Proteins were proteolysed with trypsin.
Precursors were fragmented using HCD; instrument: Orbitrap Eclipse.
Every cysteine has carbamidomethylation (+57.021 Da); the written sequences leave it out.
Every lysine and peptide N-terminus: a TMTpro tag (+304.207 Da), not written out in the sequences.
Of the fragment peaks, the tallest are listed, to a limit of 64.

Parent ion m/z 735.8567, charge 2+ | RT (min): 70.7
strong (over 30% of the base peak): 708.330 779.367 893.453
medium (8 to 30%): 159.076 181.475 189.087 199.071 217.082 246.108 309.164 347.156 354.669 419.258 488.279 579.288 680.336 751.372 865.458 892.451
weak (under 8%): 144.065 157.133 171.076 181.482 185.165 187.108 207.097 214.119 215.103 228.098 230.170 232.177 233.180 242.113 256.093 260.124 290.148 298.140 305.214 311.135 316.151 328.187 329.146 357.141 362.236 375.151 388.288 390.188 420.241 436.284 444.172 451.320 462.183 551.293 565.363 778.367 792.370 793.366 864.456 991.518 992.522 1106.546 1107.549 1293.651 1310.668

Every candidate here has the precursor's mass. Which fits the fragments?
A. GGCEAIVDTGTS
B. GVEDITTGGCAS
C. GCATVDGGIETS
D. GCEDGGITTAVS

GGCEAIVDTGTS, labeled A. Ion types: b and y; matched: 9 for A, 1 for B, 2 for C and 1 for D.

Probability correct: 99%
Fragment annotation:
207.097  y2 +TS
362.236  b1 +G
419.258  b2 +G
579.288  b3 +C
708.330  b4 +E
779.367  b5 +A
892.451  b6 +I
991.518  b7 +V
1106.546  b8 +D
189.087  y2-H2O
246.108  y3-H2O
347.156  y4-H2O
462.183  y5-H2O
551.293  a3
680.336  a4
751.372  a5
864.456  a6
159.076  internal-TG
187.108  internal-VD-CO
199.071  internal-DT-H2O
215.103  internal-VD
217.082  internal-DT
242.113  internal-TGT-H2O
260.124  internal-TGT
298.140  internal-VDT-H2O
316.151  internal-VDT
328.187  internal-IVD
375.151  internal-DTGT
305.214  cleaved tag
865.458  a6 isotope